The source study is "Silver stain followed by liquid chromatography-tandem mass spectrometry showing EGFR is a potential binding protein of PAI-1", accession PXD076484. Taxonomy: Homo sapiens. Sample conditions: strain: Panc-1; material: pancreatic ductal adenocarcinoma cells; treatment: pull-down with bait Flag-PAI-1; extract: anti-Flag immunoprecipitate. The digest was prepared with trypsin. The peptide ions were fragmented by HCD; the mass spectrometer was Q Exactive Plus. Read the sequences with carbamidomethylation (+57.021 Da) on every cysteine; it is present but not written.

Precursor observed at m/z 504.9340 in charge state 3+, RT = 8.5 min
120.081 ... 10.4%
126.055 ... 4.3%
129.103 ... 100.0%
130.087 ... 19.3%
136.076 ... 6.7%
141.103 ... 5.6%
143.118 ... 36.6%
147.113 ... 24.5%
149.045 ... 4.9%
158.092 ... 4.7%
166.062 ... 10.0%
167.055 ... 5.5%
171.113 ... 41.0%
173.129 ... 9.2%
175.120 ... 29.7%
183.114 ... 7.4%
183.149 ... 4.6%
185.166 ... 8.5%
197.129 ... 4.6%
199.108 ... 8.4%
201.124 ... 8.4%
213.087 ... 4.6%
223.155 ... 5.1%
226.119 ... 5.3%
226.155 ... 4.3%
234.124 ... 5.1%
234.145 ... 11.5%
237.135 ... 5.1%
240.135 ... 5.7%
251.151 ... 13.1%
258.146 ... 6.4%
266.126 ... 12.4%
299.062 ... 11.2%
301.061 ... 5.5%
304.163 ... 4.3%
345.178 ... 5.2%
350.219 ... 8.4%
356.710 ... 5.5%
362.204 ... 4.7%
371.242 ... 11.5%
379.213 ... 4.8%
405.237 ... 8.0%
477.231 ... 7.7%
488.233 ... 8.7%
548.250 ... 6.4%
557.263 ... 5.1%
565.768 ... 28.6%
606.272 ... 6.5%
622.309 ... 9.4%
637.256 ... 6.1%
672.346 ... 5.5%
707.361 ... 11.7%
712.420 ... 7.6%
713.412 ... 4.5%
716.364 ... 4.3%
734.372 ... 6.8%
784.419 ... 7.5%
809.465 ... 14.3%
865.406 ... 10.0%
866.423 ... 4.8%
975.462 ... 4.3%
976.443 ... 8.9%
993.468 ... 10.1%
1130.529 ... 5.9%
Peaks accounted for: 147.113 y1 +K, 234.145 y2 +S, 362.204 y3 +Q, 477.231 y4 +D, 606.272 y5 +E, 734.372 y6 +K, 865.406 y7 +M, 993.468 y8 +Q, 1130.529 y9 +H, 565.768 y9++, 622.309 y10++ +I, 707.361 y12++ +AV, 171.113 b2 +VA, 129.103 y1-H2O, 130.087 y1-NH3, 345.178 y3-NH3, 716.364 y6-H2O, 975.462 y8-H2O, 976.443 y8-NH3, 488.233 y8-H2O++, 143.118 a2, 350.219 VIH internal, 379.213 IHQ internal
First choice: VAVIHQMKEDQSK
Assignment confidence: 99%
Monoisotopic mass: 1511.7766 Da
Matched intensity: 55%
Bonds covered: 12 of 12
Protein's organism: Homo sapiens
Order not shown by the fragments: none